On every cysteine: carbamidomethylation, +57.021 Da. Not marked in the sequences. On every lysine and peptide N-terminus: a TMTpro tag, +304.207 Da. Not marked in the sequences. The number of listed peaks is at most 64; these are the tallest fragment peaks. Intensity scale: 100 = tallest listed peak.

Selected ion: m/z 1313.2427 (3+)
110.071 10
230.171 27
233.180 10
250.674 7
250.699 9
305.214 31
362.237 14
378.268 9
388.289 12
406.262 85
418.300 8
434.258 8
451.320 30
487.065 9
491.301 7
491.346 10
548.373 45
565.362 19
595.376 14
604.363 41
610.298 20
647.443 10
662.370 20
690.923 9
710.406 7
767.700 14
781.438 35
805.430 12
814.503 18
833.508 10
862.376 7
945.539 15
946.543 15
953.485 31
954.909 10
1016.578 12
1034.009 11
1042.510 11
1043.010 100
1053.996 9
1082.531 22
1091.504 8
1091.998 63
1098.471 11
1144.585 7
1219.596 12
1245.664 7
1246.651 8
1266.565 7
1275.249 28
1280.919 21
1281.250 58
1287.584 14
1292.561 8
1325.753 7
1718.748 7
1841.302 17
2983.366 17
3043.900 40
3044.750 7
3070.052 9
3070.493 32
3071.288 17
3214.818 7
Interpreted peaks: 451.32 y1, 565.36 y2, 781.44 y4, 953.49 y6, 1082.53 y7, 1219.60 y8, 610.30 y8^2+, 406.26 b1, 604.36 b3, 814.50 b5, 945.54 b6, 1016.58 b7, 378.27 a1, 110.07 immonium H, 305.21 whole tag, 946.54 b6 isotope
Sequence: TPTPLMANDS[Phospho]TETSEAGEEEEDHEGDSENK [uncertain] or TPTPLMANDSTETS[Phospho]EAGEEEEDHEGDSENK [outside chance] or TPTPLMANDST[Phospho]ETSEAGEEEEDHEGDSENK [outside chance] or TPTPLMANDSTET[Phospho]SEAGEEEEDHEGDSENK [outside chance]
The fragments leave the site open.

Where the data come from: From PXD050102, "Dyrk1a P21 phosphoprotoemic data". The sample was sourced from Mus musculus. Sample conditions: material: whole brain; time: postnatal day 21; extract: phosphopeptide immunoaffinity enrichment. Protein cleavage by trypsin. Mass spectrometer Orbitrap Fusion, fragmentation HCD.